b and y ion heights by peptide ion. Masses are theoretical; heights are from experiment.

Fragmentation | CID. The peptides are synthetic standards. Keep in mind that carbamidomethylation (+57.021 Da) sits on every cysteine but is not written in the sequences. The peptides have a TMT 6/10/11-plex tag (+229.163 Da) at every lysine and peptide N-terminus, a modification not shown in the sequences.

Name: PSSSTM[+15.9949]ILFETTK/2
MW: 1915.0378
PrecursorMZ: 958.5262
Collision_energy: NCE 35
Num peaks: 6
376.276 50 y_1
578.371 100 y_3
707.414 50 y_4
854.482 100 y_5
949.486 50 b_7
967.566 50 y_6

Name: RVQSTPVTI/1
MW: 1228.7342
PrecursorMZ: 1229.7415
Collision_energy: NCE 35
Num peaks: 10
386.271 28 b_1
429.271 5 y_4
485.340 21 b_2
613.398 26 b_3
700.430 23 b_4
801.478 46 b_5
844.477 5 y_8
898.531 5 b_6
997.599 46 b_7
1098.647 100 b_8

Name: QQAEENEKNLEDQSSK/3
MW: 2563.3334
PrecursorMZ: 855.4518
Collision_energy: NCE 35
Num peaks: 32
358.229 8 b_1
376.276 7 y_1
463.308 6 y_2
486.287 9 b_2
550.340 12 y_3
557.324 6 b_3
678.398 53 y_4
686.367 12 b_4
708.380 11 b_8++
753.930 25 y_9++
765.402 25 b_9++
793.425 22 y_5
815.410 13 b_5
818.451 6 y_10++
821.944 18 b_10++
875.473 15 y_11++
886.465 27 b_11++
922.468 11 y_6
929.453 3 b_6
939.994 12 y_12++
943.978 100 b_12++
1004.515 7 y_13++
1008.008 12 b_13++
1035.552 6 y_7
1040.034 16 y_14++
1051.524 3 b_14++
1058.495 9 b_7
1095.040 15 b_15++
1104.063 20 y_15++
1149.595 6 y_8
1529.796 1 b_9
1886.950 1 b_12

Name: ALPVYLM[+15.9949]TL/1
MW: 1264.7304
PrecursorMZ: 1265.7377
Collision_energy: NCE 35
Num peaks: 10
414.291 30 b_2
511.344 5 b_3
610.413 46 b_4
656.332 3 y_5
773.476 70 b_5
852.454 37 y_7
886.560 100 b_6
965.538 20 y_8
1033.595 49 b_7
1134.643 50 b_8

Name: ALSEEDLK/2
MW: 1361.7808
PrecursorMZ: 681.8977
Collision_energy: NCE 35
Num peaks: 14
301.207 13 b_1
376.276 12 y_1
414.291 12 b_2
489.360 94 y_2
501.323 6 b_3
604.387 11 y_3
630.366 16 b_4
733.429 12 y_4
759.409 11 b_5
862.472 7 y_5
874.436 100 b_6
949.504 22 y_6
987.520 11 b_7
1062.588 17 y_7

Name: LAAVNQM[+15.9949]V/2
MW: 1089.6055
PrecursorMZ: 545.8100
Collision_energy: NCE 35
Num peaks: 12
265.122 37 y_2
343.254 11 b_1
393.180 19 y_3
414.291 26 b_2
485.328 22 b_3
507.223 63 y_4
584.397 100 b_4
606.292 15 y_5
677.329 11 y_6
698.440 41 b_5
748.366 7 y_7
826.498 78 b_6

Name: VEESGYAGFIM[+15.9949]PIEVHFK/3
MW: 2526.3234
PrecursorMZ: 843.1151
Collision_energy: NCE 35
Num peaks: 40
329.239 12 b_1
330.705 24 y_3++
376.276 56 y_1
380.239 8 y_4++
444.761 19 y_5++
458.281 10 b_2
501.303 4 y_6++
523.344 73 y_2
549.829 91 y_7++
587.324 14 b_3
623.347 39 y_8++
660.403 95 y_3
674.356 6 b_4
679.889 22 y_9++
731.377 12 b_5
753.423 5 y_10++
759.471 35 y_4
781.934 13 y_11++
817.452 12 y_12++
888.514 33 y_5
894.441 19 b_6
898.984 3 y_13++
927.495 11 y_14++
965.478 31 b_7
971.011 20 y_15++
1001.598 8 y_6
1003.001 35 b_16++
1022.499 46 b_8
1035.532 2 y_16++
1076.535 21 b_17++
1098.651 100 y_7
1100.053 28 y_17++
1169.568 45 b_9
1245.686 18 y_8
1282.652 39 b_10
1358.770 4 y_9
1429.687 42 b_11
1639.824 2 b_13
1768.866 4 b_14
1867.935 4 b_15

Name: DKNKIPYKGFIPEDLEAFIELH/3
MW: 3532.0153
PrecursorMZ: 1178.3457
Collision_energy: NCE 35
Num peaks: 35
345.197 3 b_1
398.203 6 y_3
511.287 3 y_4
587.382 6 b_4++
643.924 22 b_5++
658.356 3 y_5
729.393 6 y_6
773.982 6 b_7++
816.498 16 b_3
952.611 37 b_8++
971.520 19 y_8
981.121 9 b_9++
994.041 6 y_15++
1054.656 44 b_10++
1075.572 3 y_16++
1086.547 6 y_9
1111.198 91 b_11++
1124.099 28 y_17++
1159.724 9 b_12++
1224.245 9 b_13++
1281.759 62 b_14++
1286.840 34 b_5
1312.642 31 y_11
1338.301 9 b_15++
1402.822 50 b_16++
1416.291 3 y_20++
1425.726 6 y_12
1438.341 41 b_17++
1511.875 56 b_18++
1546.956 6 b_7
1568.417 22 b_19++
1594.920 12 y_21++
1629.816 6 y_14
1632.938 100 b_20++
1689.480 56 b_21++

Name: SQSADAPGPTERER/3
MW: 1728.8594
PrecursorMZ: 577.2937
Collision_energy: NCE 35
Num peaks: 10
175.119 1 y_1
230.635 1 y_3++
394.206 1 y_6++
422.717 3 y_7++
471.244 5 y_8++
506.762 100 y_9++
718.357 43 b_5
778.381 10 b_13++
787.406 4 y_6
789.394 3 b_6

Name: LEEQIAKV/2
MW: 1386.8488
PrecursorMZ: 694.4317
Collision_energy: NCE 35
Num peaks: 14
343.254 14 b_1
472.297 21 b_2
475.344 14 y_2
523.308 1 y_7++
546.381 28 y_3
601.339 21 b_3
635.892 100 b_7++
659.465 17 y_4
729.398 19 b_4
787.524 15 y_5
842.482 19 b_5
913.519 12 b_6
916.567 20 y_6
1045.609 23 y_7

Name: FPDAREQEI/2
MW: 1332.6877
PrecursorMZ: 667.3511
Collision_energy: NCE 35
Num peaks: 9
377.239 17 b_1
408.732 2 b_5++
473.253 3 b_6++
537.282 4 b_7++
589.318 88 b_3
601.804 17 b_8++
660.355 2 b_4
745.384 100 y_6
957.464 24 y_8

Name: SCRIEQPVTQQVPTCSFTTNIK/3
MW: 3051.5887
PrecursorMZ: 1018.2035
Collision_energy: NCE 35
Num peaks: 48
376.276 17 y_1
438.234 3 b_5++
489.360 4 y_2
502.263 2 b_6++
550.790 3 b_7++
600.324 5 b_8++
603.403 7 y_3
633.334 2 b_3
650.848 3 b_9++
699.368 20 y_10++
704.450 12 y_4
714.877 19 b_10++
746.418 2 b_4
748.903 5 y_11++
778.906 62 b_11++
805.498 19 y_5
812.932 3 y_12++
828.440 68 b_12++
875.461 12 b_5
876.967 9 b_13++
927.491 10 b_14++
952.567 15 y_6
977.019 43 y_15++
1003.519 17 b_6
1007.506 4 b_15++
1025.546 1 y_16++
1039.599 9 y_7
1051.022 4 b_16++
1089.575 2 y_17++
1100.572 2 b_7
1124.556 4 b_17++
1154.096 3 y_18++
1175.080 2 b_18++
1199.640 17 b_8
1210.638 3 y_19++
1225.604 3 b_19++
1282.625 11 b_20++
1288.689 2 y_20++
1300.688 7 b_9
1339.167 15 b_21++
1368.704 3 y_21++
1397.730 100 y_10
1428.747 5 b_10
1496.798 10 y_11
1556.805 4 b_11
1624.857 3 y_12
1655.874 22 b_12
1853.974 2 b_14

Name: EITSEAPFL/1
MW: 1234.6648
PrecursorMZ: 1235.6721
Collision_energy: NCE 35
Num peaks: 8
359.213 3 b_1
472.297 6 b_2
573.345 7 b_3
660.377 8 b_4
789.419 56 b_5
860.456 100 b_6
957.509 4 b_7
1104.578 15 b_8

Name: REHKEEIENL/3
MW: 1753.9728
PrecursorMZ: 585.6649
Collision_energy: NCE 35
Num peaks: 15
246.145 11 y_2
258.161 11 b_2++
326.690 6 b_3++
386.271 22 b_1
488.271 11 y_4
505.319 28 b_4++
515.314 17 b_2
569.840 100 b_5++
620.840 11 y_8++
634.362 61 b_6++
690.904 22 b_7++
746.357 6 y_6
755.425 100 b_8++
812.446 78 b_9++
1240.673 6 y_8